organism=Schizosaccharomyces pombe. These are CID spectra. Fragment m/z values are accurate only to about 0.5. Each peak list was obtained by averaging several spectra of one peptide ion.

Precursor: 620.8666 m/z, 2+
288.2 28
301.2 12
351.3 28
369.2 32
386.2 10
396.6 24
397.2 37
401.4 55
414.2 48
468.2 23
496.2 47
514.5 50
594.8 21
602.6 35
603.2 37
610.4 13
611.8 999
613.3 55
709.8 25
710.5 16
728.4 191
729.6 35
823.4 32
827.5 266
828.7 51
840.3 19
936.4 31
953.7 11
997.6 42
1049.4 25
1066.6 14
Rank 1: QDGIVDVLLIR
How sure: 0.99
Mods: none; Chemical formula: C55H97N15O17; Intensity explained: 84%; Backbone bonds with an ion: 8 of 10; From protein: Protein ten1 (ten1, P0C5Y7); Organism: Schizosaccharomyces pombe; Residues the ladder does not order: Q1-D2, G3-I4
Peak labels:
611.8  precursor-H2O++
827.5  y7
728.4  y6
401.4  y3
613.3  y5
514.5  y4
414.2  b4
496.2  b5-NH3
997.6  y9
397.2  b4-NH3
729.6  y6 iso1
823.4  b8-NH3
936.4  b9-NH3
288.2  y2
1066.6  b10
386.2  a4